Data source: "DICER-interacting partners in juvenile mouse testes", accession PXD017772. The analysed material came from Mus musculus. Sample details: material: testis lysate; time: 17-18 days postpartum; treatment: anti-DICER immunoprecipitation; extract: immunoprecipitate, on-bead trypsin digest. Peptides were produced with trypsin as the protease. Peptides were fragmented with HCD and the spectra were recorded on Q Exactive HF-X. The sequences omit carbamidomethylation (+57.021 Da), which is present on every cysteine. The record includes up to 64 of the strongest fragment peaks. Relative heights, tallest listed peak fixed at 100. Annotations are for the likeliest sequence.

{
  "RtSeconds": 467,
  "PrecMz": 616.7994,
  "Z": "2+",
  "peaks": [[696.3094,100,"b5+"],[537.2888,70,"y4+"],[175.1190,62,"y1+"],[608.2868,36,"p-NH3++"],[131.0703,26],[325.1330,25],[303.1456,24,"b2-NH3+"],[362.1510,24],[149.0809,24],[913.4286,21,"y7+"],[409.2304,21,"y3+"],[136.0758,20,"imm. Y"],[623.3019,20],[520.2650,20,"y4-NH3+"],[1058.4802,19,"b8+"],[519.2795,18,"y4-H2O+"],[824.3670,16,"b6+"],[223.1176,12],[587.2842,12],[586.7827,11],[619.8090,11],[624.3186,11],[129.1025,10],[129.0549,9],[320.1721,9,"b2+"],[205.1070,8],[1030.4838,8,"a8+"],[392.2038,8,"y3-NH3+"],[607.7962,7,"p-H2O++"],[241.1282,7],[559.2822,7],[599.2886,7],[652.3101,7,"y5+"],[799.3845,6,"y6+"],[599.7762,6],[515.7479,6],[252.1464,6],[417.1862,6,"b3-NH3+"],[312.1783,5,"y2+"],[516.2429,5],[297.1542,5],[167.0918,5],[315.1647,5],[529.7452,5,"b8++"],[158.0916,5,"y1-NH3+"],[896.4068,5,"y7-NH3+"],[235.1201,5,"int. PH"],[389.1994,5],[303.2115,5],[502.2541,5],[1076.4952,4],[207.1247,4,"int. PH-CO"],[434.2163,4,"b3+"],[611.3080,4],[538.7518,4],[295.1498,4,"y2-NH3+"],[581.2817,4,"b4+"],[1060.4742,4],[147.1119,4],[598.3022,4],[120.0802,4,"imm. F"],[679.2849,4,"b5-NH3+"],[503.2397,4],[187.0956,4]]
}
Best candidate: YRNFDQPHR, 99%
Modified residues: none; Chemical formula: C54H77N19O15; Monoisotopic mass: 1231.5847 Da; Matched intensity: 63%; Bonds covered: 7 of 8; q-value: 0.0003; Source protein: Endoribonuclease Dicer (Dicer1, Q8R418); Taxon: Mus musculus; Observed mass: 1231.584 Da; Order not shown by the fragments: Y1-R2